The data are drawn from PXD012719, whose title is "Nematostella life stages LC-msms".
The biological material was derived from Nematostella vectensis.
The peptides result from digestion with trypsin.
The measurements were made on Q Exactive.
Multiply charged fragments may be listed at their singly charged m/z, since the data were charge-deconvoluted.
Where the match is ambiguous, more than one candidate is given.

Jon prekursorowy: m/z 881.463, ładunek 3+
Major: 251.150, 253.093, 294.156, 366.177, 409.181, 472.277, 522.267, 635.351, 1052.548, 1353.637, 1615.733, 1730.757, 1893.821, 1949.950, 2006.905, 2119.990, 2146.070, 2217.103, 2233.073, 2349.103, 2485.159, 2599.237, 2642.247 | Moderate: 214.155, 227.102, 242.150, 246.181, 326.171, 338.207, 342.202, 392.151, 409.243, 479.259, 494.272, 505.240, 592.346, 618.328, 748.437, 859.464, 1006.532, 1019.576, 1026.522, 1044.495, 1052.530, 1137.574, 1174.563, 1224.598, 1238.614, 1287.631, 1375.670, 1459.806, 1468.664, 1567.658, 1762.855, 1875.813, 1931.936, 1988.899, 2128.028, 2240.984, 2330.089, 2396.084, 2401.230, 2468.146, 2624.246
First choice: QIIAAPVPLSNYHTMFPQSISATR
Confidence in the match: probable, 90%
Alternatives: -
Modified residues: none
Calculated monoisotopic mass: 2641.3686 Da
Matched intensity: 17%
Bonds covered: 9 of 23
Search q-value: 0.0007
Protein: RRM domain-containing protein (NEMVEDRAFT_v1g216000, A7SQW0)
Fragment annotation: a2 (214.155); b2 (242.150); b3-17 (338.207); b4-17 (409.243); y8 (859.464); y9 (1006.532); y10 (1137.574); y11 (1238.614); y12 (1375.670); y17-18 (1931.936); y17 (1949.950); y19-18 (2128.028); y19 (2146.070); y20 (2217.103); y22 (2401.230)